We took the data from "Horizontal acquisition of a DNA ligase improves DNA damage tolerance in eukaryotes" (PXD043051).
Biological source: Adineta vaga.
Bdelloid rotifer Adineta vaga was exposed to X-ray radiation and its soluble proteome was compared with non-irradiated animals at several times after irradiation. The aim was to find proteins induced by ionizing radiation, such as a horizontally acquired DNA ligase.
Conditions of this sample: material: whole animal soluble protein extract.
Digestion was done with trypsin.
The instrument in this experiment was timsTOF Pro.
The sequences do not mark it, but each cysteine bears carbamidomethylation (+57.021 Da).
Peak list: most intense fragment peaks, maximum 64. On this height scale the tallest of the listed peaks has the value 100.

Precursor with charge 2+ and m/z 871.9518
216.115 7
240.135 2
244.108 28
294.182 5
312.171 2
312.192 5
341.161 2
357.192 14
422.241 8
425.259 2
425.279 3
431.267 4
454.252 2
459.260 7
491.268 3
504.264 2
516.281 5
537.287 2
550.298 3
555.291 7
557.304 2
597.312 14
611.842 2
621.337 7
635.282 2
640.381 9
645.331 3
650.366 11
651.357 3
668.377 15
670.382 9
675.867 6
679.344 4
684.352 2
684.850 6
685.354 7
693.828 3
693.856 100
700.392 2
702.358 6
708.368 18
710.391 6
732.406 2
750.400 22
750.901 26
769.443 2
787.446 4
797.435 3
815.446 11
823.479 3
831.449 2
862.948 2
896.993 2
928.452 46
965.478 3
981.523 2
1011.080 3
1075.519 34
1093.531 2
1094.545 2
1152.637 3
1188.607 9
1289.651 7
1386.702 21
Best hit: GWLPTFLGYSAQGAFK
Match probability: 99%
Formula: C85H119N19O21; Matched intensity: 70%; Backbone bonds with an ion: 11 of 15; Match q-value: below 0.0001; Observed mass: 1741.889 Da; Order not shown by the fragments: G1-W2, G8-Y9, G13-A14, F15-K16
Matched peaks: 693.856 = y13++, 928.452 = y9, 244.108 = b2, 750.901 = y14++ M+1, 750.400 = y14++, 1386.702 = y13, 708.368 = y7, 357.192 = b3, 815.446 = b7, 1188.607 = y11, 422.241 = y4, 459.260 = int(LPTF), 621.337 = y6, 685.354 = y13-H2O++ M+1, 1289.651 = y12, 555.291 = b5, 216.115 = a2, 702.358 = b6, 684.850 = y13-H2O++, 294.182 = y2, 312.192 = int(LPT), 516.281 = int(PTFLG), 787.446 = a7, 679.344 = int(PTFLGY), 550.298 = y5, 645.331 = y12++, 797.435 = b7-H2O, 537.287 = b5-H2O, 684.352 = b6-H2O, 862.948 = prec-H2O++
Looks chimeric with: HGPHPASLIALQQISELLLPHTSR, 3+, precursor 872.49. Ions: 597.312 = y5, 710.391 = y6, 823.479 = y7, 981.523 = b10, 1152.637 = y10